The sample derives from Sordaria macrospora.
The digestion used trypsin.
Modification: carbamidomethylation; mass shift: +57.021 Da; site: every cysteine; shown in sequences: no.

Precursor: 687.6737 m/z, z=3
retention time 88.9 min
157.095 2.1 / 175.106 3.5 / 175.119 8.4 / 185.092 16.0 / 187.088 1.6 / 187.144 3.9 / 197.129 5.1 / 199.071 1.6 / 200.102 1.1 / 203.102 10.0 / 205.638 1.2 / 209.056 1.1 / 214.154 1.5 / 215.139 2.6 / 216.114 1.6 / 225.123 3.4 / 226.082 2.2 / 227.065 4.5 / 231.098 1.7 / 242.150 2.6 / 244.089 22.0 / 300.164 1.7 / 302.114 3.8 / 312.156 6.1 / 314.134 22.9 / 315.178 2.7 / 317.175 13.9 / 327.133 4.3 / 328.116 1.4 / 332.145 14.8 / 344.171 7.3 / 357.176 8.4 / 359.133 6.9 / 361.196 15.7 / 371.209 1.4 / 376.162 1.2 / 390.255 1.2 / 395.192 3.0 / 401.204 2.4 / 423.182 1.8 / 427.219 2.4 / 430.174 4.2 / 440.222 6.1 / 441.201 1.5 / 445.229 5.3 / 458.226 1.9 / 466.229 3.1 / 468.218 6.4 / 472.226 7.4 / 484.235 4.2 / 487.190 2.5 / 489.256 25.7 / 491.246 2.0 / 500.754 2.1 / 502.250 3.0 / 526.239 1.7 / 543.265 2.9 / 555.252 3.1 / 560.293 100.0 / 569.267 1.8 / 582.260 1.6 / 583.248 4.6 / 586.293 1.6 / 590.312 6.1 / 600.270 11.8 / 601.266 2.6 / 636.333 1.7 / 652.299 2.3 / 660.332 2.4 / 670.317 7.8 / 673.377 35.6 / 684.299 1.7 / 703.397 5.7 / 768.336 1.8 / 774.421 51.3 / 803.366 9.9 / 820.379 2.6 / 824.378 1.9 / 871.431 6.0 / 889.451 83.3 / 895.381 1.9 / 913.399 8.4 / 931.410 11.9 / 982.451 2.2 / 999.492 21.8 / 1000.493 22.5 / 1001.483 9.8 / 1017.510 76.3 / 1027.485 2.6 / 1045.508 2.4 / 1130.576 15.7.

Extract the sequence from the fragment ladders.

Given a precursor m/z of 687.6737 and a charge of 3+, the neutral mass equals 2059.999 Da.

y series (read from the C-terminus; start 19.018, water plus a proton):
y1 175.119: +156.101 = R
y2 361.196: +186.077 = W
y3 489.256: +128.060 = Q
y4 560.293: +71.037 = A
y5 673.377: +113.084 = L/I
y6 774.421: +101.044 = T
y7 889.451: +115.030 = D
y8 1017.510: +128.059 = Q
What is left from the last y ion to MH+: 1043.50 = a gap, not read here

b series, read from the N-terminus, starting from a proton (1.007):
b2 203.102: +202.095 = maybe A + M, or T + T; order not shown
b3 332.145: +129.043 = E
b4 445.229: +113.084 = L/I
b5 502.250: +57.021 = G
b(n) 931.410: +429.160 = a gap, not read here

From b 931.410, y 1017.510 and the neutral mass: 113.09 = L/I

Result: {202.095}ELG{429.160}LQDTLAQWR, incomplete where a mass is shown. Any L could be I.

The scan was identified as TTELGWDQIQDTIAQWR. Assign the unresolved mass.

202.095 Da is TT, whose residues add up to 202.095.
429.160 Da is WDQ, whose residues add up to 429.165.
Peptide mass: 2059.996 Da (calculated).

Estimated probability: 99%
Identified fragments:
175.11: a2
175.12: y1
185.09: b2-H2O
187.14: int TI-CO
197.13: int TI-H2O
200.10: int AQ
203.10: b2
214.15: int QI-CO
215.14: int TI
231.10: int TE
242.15: int QI
302.11: int WD
314.13: b3-H2O
332.15: b3
344.17: y2-NH3
357.18: int DQI
359.13: int GWD
361.20: y2
401.20: int TELG
427.22: b4-H2O
430.17: int WDQ
445.23: b4
458.23: int IQDT
472.23: y3-NH3
484.24: b5-H2O
487.19: int GWDQ
489.26: y3
502.25: b5
543.27: y4-NH3
560.29: y4
670.32: b6-H2O
673.38: y5
774.42: y6
889.45: y7
913.40: b8-H2O
931.41: b8
999.49: y8-H2O
1000.49: y8-H2O 13C
1017.51: y8